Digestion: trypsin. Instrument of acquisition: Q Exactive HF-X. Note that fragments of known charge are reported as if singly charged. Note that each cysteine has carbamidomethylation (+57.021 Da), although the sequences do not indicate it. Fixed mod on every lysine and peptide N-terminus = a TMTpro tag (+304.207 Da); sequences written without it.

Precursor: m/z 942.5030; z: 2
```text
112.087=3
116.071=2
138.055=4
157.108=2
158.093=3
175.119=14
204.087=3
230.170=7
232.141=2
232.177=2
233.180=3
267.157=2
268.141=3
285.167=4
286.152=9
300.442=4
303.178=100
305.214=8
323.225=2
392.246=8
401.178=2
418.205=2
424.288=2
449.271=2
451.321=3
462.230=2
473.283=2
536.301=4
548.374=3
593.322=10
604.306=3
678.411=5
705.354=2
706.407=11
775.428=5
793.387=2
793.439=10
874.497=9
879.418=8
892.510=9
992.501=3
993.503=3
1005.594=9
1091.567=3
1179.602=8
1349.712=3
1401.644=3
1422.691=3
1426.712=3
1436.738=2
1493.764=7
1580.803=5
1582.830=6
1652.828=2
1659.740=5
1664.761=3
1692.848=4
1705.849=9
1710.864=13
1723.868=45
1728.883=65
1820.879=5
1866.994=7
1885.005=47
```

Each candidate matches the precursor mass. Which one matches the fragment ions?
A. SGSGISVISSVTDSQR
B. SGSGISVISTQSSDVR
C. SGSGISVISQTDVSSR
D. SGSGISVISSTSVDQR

D, namely SGSGISVISSTSVDQR. Matched b and y ions by option: 14 for A, 12 for B, 13 for C and 16 for D.

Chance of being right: 0.99
Fragment ions: 175.12 -> y1, 303.18 -> y2, 418.21 -> y3, 604.31 -> y5, 705.35 -> y6, 879.42 -> y8, 992.50 -> y9, 1091.57 -> y10, 392.25 -> b1, 449.27 -> b2, 536.30 -> b3, 593.32 -> b4, 706.41 -> b5, 793.44 -> b6, 892.51 -> b7, 1005.59 -> b8, 157.11 -> y1-H2O, 158.09 -> y1-NH3, 285.17 -> y2-H2O, 286.15 -> y2-NH3, 401.18 -> y3-NH3, 775.43 -> b6-H2O, 874.50 -> b7-H2O, 678.41 -> a5, 112.09 -> R-NH3 immonium, 305.21 -> whole tag, 993.50 -> y9 M+1